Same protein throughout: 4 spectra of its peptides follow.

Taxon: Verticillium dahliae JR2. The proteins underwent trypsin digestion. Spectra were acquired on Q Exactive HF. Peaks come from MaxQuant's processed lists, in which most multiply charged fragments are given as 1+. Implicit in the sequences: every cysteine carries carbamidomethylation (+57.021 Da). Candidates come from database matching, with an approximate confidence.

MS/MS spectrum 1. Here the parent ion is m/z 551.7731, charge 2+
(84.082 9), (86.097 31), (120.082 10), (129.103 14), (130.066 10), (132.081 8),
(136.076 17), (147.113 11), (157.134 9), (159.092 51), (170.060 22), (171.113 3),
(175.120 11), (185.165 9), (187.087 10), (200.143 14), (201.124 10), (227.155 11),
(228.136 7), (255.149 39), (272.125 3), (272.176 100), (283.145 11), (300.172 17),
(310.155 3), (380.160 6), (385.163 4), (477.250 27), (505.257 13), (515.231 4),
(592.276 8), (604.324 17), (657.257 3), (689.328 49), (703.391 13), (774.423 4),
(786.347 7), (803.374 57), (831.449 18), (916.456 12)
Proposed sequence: WINPDCGLK
How sure: almost certain
Fragment ions: 272.18: a(2); 803.37: y(7); 159.09: immonium W; 689.33: y(6); 86.10: immonium L/I; 477.25: y(4); 300.17: b(2); 129.10: y(1)-H2O; 916.46: y(8); 147.11: y(1); 84.08: immonium K-NH3; 592.28: y(5); 786.35: y(7)-NH3; 228.14: int IN; 171.11: int GL

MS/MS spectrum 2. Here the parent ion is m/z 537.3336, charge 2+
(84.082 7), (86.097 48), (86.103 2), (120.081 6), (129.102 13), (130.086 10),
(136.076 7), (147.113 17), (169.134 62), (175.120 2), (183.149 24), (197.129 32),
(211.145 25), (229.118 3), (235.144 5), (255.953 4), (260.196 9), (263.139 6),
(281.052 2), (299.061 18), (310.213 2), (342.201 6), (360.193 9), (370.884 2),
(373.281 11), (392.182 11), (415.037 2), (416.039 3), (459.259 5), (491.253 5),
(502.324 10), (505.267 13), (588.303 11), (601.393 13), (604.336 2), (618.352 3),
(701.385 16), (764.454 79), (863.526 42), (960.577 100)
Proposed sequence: LPVYVELLK
How sure: almost certain
Fragment ions: 960.58: y(8); 764.45: y(6); 169.13: int PV-CO; 86.10: immonium L/I; 863.53: y(7); 197.13: int PV; 211.15: b(2); 183.15: a(2); 147.11: y(1); 701.39: b(6); 601.39: y(5); 505.27: int YVEL; 129.10: y(1)-H2O; 392.18: int YVE; 588.30: int PVYVE; 373.28: y(3); 130.09: y(1)-NH3; 502.32: y(4); 260.20: y(2); 360.19: int PVY; 136.08: immonium Y; 84.08: immonium K-NH3; 263.14: int VY; 342.20: int VEL; 491.25: int VYVE; 235.14: int VY-CO; 459.26: int PVYV; 229.12: int VE; 310.21: b(3)

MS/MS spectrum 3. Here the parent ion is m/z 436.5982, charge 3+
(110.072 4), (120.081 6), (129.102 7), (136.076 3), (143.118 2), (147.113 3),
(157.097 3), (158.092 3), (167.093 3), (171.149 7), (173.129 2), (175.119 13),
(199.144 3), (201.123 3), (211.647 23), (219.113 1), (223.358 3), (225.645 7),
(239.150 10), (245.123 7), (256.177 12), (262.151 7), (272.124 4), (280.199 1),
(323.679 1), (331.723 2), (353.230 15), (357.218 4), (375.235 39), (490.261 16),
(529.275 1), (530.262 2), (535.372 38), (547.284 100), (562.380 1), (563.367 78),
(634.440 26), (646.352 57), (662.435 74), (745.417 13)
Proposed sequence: VRPPIVVGDISR
How sure: almost certain
Fragment ions: 547.28: y(5); 563.37: b(5); 662.44: b(6); 646.35: y(6); 375.24: y(3); 535.37: a(5); 634.44: a(6); 490.26: y(4); 353.23: b(3); 175.12: y(1); 745.42: y(7); 256.18: b(2); 239.15: b(2)-NH3; 262.15: y(2); 129.10: int VG-CO; 171.15: int VV-CO; 245.12: y(2)-NH3; 225.65: b(4)++; 120.08: b(2)-NH3++; 272.12: int VGD; 201.12: int IS; 199.14: int VV; 157.10: int VG; 158.09: y(1)-NH3; 331.72: b(6)++; 173.13: int IS-CO; 530.26: y(5)-NH3; 323.68: y(6)++; 529.28: y(5)-H2O

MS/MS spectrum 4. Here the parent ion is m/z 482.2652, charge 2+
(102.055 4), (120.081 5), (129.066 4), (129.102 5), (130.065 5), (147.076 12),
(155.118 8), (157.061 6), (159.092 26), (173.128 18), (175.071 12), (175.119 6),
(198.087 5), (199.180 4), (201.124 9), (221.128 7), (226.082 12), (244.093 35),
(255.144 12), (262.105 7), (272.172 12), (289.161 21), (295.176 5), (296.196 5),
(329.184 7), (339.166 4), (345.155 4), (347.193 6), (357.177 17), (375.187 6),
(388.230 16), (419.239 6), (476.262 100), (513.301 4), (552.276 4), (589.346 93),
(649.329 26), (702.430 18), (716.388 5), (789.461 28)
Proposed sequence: SSSILGFPR
How sure: almost certain
Fragment ions: 476.26: y(4); 589.35: y(5); 244.09: b(3)-H2O; 789.46: y(7); 173.13: int SI-CO; 702.43: y(6); 357.18: b(4)-H2O; 255.14: y(2)-NH3; 272.17: y(2); 147.08: a(2); 175.07: b(2); 201.12: int SI; 262.11: b(3); 175.12: y(1); 419.24: y(3); 347.19: a(4); 375.19: b(4); 157.06: b(2)-H2O; 120.08: immonium F; 295.18: y(5)++

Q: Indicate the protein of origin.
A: 5-methyltetrahydropteroyltriglutamate--homocysteine S-methyltransferase (BJF96_g7492, A0A2J8FR33).

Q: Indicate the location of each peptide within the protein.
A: SSSILGFPR (3-11), LPVYVELLK (188-196), VRPPIVVGDISR (525-536), WINPDCGLK (733-741).

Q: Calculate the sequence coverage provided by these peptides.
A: 5% of the protein: 39 of 770 residues.